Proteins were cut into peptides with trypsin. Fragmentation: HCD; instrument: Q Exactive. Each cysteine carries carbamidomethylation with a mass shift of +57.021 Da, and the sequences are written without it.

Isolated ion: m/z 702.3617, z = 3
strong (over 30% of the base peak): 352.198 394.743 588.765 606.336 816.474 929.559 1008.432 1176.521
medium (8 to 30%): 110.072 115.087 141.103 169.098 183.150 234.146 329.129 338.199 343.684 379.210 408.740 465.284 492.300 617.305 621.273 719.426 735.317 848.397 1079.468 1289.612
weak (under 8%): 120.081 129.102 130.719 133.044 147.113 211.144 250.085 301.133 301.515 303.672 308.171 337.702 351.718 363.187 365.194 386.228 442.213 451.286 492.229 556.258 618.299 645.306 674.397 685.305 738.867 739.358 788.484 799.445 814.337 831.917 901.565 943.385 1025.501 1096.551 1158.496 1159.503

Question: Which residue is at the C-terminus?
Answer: K, lysine.

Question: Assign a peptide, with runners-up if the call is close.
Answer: LQHLNPLLPACLNEEESK (secure)

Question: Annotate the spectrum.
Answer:
Imm-H 110.07
y(1)-H2O+ 129.10
Imm-C(cam) 133.04
int(PA-CO) 141.10
y(1)+ 147.11
int(PA) 169.10
int(PL-CO) 183.15
int(PL) 211.14
y(2)+ 234.15
b(5)++ 303.67
int(PAC) 329.13
b(6)-NH3++ 343.68
b(6)++ 352.20
y(3)+ 363.19
int(HLN) 365.19
b(3)+ 379.21
b(7)++ 408.74
int(LPAC) 442.21
b(8)++ 465.28
y(4)+ 492.23
int(PACLN) 556.26
y(10)++ 588.77
b(5)+ 606.34
y(5)+ 621.27
y(11)++ 645.31
y(6)+ 735.32
a(7)+ 788.48
b(7)-NH3+ 799.45
b(7)+ 816.47
y(7)+ 848.40
a(8)+ 901.57
b(8)+ 929.56
y(8)+ 1008.43
y(9)+ 1079.47
y(10)-NH3+ 1159.50
y(10)+ 1176.52
y(11)+ 1289.61

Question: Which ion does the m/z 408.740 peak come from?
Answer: m/z 408.740, ion b(7)++, the first 7 residues (LQHLNPL), charge 2+.

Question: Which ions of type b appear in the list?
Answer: b3, b5, b6, b7 and b8.

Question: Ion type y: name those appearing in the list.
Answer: y1, y2, y3, y4, y5, y6, y7, y8, y9, y10 and y11.